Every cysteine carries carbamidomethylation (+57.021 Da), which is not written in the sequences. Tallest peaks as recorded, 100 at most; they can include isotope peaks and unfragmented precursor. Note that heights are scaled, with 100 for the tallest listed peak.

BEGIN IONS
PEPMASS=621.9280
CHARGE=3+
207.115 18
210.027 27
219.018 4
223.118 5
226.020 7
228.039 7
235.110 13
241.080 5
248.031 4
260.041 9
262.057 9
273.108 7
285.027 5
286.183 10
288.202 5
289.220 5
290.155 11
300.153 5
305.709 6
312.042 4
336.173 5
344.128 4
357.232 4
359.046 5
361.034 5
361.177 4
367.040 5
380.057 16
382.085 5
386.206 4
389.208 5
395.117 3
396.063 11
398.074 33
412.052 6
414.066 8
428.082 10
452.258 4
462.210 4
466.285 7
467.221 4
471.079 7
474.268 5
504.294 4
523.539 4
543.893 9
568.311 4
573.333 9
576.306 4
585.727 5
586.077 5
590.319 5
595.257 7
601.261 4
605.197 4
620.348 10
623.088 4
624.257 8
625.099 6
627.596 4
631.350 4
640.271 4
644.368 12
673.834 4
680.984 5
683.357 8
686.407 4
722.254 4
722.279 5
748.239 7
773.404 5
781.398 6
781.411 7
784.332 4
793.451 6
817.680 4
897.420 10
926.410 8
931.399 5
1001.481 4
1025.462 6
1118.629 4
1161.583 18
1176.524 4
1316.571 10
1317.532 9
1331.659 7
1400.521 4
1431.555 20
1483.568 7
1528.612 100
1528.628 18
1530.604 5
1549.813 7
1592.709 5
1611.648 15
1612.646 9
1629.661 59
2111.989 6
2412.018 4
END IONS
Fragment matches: 781.398 is y5, 1025.462 is y7, 1431.555 is y10, 1528.612 is y11, 1629.661 is y12, 543.893 is y12^3, 235.110 is b2, 286.183 is y2-17, 1611.648 is y12-18, 207.115 is a2, 344.128 is internal PDM, 1612.646 is y12-18+i
Candidate peptides:
- SFTPDMCEDWEYRK (very likely, 90%)
Chemical formula: C81H114N20O27S2
Theoretical neutral mass: 1862.7604 Da
Bonds covered: 5 of 13
Protein: Cytochrome oxidase assembly protein SHY1 (SHY1, P53266)
Location: 119-132
Protein's organism: Saccharomyces cerevisiae
Precursor neutral mass: 1862.762 Da

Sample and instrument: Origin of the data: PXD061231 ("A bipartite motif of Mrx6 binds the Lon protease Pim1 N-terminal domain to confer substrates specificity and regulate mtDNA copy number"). The sample is from Saccharomyces cerevisiae. Sample details: material: mitochondria. Protein digestion was performed with trypsin. Instrument of acquisition: impact II. The software merged each recognised isotope cluster into one peak at charge 1.